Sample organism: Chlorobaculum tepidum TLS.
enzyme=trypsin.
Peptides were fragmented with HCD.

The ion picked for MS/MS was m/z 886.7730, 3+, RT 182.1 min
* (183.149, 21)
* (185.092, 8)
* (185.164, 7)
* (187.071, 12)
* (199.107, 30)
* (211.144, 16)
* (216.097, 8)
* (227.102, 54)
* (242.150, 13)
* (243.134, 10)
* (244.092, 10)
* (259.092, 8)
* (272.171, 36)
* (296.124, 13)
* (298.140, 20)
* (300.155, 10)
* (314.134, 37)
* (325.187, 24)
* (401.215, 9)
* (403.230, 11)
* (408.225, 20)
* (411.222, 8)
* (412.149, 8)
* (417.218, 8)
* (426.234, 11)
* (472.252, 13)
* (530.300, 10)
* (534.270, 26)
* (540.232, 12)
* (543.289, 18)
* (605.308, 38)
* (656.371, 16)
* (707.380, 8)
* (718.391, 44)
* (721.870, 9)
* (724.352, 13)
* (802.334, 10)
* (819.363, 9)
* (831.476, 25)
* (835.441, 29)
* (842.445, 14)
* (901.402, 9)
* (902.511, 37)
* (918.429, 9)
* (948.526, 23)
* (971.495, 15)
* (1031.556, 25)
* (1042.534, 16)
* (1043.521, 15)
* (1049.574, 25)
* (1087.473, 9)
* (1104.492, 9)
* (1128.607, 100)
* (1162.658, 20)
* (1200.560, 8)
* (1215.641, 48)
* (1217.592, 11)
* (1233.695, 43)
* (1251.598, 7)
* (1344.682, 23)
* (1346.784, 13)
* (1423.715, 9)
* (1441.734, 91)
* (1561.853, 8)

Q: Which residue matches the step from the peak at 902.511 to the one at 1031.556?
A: They sit 129.045 apart, and that matches glutamate (E) (residue mass 129.043).

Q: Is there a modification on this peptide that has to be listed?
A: No, none.

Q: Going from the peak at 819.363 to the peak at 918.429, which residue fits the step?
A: Between the peaks lies a gap of 99.066, matching valine (V), for which the residue mass is 99.068.

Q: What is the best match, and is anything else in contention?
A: LQNEGYNVGELPESPEALLAMLDR (prob. 0.99)

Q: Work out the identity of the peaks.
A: 183.149 int LP-CO, 185.092 int SP, 187.071 int EG, 199.107 int PE-CO, 211.144 int LP, 216.097 int NE-CO, 227.102 int PE, 242.150 b2, 243.134 int EL, 244.092 int NE, 296.124 int PES-H2O, 298.140 int PEA, 300.155 int GEL, 314.134 int PES, 403.230 y3, 411.222 int PEAL, 534.270 y4, 540.232 int PESPE, 605.308 y5, 718.391 y6, 802.334 b7-NH3, 819.363 b7, 831.476 y7, 901.402 b8-NH3, 902.511 y8, 918.429 b8, 1031.556 y9, 1087.473 b10-NH3, 1104.492 b10, 1128.607 y10, 1200.560 b11-NH3, 1215.641 y11, 1344.682 y12, 1423.715 y13-H2O, 1441.734 y13